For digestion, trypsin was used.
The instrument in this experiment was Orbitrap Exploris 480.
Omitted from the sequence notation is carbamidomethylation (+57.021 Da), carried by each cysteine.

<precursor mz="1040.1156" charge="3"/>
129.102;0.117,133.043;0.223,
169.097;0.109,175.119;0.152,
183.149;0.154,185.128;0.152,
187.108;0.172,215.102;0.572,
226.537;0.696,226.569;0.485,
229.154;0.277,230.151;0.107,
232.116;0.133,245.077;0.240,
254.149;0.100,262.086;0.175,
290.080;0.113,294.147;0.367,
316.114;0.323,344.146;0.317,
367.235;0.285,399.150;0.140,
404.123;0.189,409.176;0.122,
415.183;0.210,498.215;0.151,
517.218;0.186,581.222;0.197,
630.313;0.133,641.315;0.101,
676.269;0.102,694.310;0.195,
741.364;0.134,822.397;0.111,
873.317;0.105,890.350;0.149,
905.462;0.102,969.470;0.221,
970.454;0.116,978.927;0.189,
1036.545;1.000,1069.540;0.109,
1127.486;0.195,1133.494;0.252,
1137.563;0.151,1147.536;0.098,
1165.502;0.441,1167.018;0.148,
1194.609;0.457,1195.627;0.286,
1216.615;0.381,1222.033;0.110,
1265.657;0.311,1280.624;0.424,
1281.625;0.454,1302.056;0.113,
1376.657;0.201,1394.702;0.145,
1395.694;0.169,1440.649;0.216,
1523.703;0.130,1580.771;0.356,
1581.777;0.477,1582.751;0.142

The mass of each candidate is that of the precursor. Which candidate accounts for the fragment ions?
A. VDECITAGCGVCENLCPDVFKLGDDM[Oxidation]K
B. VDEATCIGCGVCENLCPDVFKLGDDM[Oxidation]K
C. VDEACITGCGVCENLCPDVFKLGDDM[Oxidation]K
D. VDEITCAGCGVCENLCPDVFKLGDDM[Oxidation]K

Candidate B: VDEATCIGCGVCENLCPDVFKLGDDM[Oxidation]K. Matched b and y ions: 12 for A, 16 for B, 13 for C and 12 for D.

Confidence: very high
Matched peaks: {"294.15": "y2+", "409.18": "y3+", "581.22": "y5+", "694.31": "y6+", "822.40": "y7+", "969.47": "y8+", "1280.62": "y11+", "1440.65": "y12+", "978.93": "y16++", "1165.50": "y20++", "1222.03": "y21++", "1302.06": "y22++", "215.10": "b2+", "344.15": "b3+", "415.18": "b4+", "676.27": "b6+", "129.10": "y1-H2O+", "230.15": "y2-CH4SO+", "630.31": "y6-CH4SO+", "1216.62": "y11-CH4SO+", "1376.66": "y12-CH4SO+", "1133.49": "y20-CH4SO++", "498.22": "b5-H2O+", "187.11": "a2+", "316.11": "int(DEA)", "404.12": "int(CEN)", "133.04": "imm. C(cam)", "1281.63": "y11+ isotope"}
Another precursor seems to contribute: IALSIGEEAGTPPLYVYER, charge 2, m/z 1039.55; its peaks: y1+ 175.12, b2+ 185.13, y8+ 1036.55, y10+ 1194.61, y11+ 1265.66, y12+ 1394.70